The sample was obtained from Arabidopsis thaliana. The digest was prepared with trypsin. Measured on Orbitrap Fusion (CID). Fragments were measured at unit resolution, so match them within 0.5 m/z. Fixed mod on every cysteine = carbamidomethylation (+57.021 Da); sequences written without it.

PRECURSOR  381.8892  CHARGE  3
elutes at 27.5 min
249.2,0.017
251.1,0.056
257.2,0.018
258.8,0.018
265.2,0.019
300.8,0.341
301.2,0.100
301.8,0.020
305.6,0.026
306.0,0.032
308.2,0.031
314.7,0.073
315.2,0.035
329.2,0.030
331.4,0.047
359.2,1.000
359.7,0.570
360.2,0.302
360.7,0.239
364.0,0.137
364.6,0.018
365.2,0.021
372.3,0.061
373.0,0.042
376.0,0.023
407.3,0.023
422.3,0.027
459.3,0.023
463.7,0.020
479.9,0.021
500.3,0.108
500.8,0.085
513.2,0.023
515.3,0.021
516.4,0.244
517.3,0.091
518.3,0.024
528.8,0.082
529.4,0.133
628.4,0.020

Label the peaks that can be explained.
{"331.4": "y3 +IAK", "459.3": "y4 +Q", "516.4": "y5 +G", "500.3": "y9++", "528.8": "y10++ +G", "529.4": "b5", "628.4": "b6 +V", "407.3": "b8++ +GQ", "517.3": "y5 M+1"}

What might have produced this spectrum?
SGDRLVGQIAK (prob. 0.99)

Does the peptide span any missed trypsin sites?
1; cleavage was missed after R4.

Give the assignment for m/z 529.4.
Identity of m/z 529.4: b5 - the first 5 residues (SGDRL), charge 1+.